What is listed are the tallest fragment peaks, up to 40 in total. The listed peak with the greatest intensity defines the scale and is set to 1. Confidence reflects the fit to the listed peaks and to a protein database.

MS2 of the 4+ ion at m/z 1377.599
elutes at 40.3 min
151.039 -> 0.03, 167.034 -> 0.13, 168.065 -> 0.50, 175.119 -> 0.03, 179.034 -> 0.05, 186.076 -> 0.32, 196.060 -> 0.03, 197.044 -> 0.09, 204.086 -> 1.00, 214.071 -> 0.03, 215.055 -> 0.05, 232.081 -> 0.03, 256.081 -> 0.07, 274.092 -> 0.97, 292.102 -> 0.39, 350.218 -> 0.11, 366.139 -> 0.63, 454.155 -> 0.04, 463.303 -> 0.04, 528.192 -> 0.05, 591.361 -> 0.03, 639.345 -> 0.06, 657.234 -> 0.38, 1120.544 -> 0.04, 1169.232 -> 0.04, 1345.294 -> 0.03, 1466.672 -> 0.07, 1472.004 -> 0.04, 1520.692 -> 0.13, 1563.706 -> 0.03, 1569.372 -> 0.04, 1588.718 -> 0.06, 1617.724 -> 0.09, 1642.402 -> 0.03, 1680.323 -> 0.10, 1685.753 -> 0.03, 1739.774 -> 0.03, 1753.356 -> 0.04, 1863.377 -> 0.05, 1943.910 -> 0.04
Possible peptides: not identified
Precursor neutral mass: 5506.367 Da

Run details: Protein cleavage by trypsin. Fragmentation type: HCD.